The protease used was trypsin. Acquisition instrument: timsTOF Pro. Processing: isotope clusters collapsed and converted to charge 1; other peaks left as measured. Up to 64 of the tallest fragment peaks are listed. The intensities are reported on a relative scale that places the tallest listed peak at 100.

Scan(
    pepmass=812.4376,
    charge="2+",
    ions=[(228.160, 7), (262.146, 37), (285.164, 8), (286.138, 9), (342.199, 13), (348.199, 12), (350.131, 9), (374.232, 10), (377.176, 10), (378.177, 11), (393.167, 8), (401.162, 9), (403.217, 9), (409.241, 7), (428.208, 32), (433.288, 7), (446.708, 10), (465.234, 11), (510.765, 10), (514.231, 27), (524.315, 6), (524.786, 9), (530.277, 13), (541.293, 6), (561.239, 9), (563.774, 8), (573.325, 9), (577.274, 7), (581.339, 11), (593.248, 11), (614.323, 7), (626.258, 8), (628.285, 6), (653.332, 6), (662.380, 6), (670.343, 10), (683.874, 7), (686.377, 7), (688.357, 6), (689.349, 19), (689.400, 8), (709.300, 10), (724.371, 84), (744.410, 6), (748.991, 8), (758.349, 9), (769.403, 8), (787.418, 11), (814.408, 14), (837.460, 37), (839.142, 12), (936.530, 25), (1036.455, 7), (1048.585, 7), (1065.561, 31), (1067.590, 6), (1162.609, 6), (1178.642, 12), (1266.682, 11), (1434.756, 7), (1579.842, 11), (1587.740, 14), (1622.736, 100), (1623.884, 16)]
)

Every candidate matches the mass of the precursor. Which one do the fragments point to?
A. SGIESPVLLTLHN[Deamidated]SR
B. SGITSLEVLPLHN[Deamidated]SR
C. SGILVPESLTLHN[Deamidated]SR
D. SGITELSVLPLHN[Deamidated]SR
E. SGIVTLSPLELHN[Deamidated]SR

It's B: SGITSLEVLPLHN[Deamidated]SR.

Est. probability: 99%
Peak assignments:
mz,ion
262.15,y2
342.20,internal-LEV
348.20,internal-PLH
377.18,y3
428.21,b5-H2O
514.23,y4
541.29,b6-H2O
670.34,b7-H2O
683.87,y12++
688.36,b7
724.37,y6
769.40,b8-H2O
787.42,b8
837.46,y7
936.53,y8
1065.56,y9
1178.64,y10